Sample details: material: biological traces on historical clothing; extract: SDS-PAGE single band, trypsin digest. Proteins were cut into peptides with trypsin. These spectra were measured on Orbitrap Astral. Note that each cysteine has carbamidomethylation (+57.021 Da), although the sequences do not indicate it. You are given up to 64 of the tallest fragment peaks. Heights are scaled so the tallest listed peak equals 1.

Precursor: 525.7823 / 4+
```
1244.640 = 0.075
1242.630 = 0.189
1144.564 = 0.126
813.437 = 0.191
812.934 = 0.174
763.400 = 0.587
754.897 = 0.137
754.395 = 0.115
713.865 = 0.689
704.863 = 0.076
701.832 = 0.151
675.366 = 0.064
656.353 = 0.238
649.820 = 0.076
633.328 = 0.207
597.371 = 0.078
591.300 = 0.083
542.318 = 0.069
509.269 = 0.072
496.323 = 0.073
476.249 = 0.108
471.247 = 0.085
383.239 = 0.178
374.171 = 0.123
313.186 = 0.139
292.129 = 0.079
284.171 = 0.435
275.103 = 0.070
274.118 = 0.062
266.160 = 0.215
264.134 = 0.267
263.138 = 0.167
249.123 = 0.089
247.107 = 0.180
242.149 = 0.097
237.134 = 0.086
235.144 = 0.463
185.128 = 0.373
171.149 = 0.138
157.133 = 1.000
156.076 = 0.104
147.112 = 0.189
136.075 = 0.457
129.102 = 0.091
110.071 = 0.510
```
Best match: ALQYVVDNDRESLTLVHK (leaning); alternatively ALQYVVDNDRESLTIVHK (doubtful)
Mass alone cannot separate the I and L versions.
Observed mass: 2099.100 Da
Interpreted peaks under the best match:
```
1244.640 = 0.075 [none]
1242.630 = 0.189 [none]
1144.564 = 0.126 [none]
813.437 = 0.191 [y14++ isotope]
812.934 = 0.174 [y14++]
763.400 = 0.587 [y13++]
754.897 = 0.137 [y13-H2O++ isotope]
754.395 = 0.115 [y13-H2O++]
713.865 = 0.689 [y12++]
704.863 = 0.076 [y12-H2O++]
701.832 = 0.151 [none]
675.366 = 0.064 [none]
656.353 = 0.238 [y11++]
649.820 = 0.076 [none]
633.328 = 0.207 [none]
597.371 = 0.078 [y5]
591.300 = 0.083 [none]
542.318 = 0.069 [none]
509.269 = 0.072 [y13+++]
496.323 = 0.073 [y4]
476.249 = 0.108 [b4]
471.247 = 0.085 [none]
383.239 = 0.178 [y3]
374.171 = 0.123 [none]
313.186 = 0.139 [b3]
292.129 = 0.079 [int QY]
284.171 = 0.435 [y2]
275.103 = 0.070 [none]
274.118 = 0.062 [none]
266.160 = 0.215 [y2-H2O]
264.134 = 0.267 [int QY-CO]
263.138 = 0.167 [int YV]
249.123 = 0.089 [none]
247.107 = 0.180 [none]
242.149 = 0.097 [int LQ]
237.134 = 0.086 [int VH]
235.144 = 0.463 [int YV-CO]
185.128 = 0.373 [b2]
171.149 = 0.138 [none]
157.133 = 1.000 [a2]
156.076 = 0.104 [none]
147.112 = 0.189 [y1]
136.075 = 0.457 [imm Y]
129.102 = 0.091 [y1-H2O]
110.071 = 0.510 [imm H]
```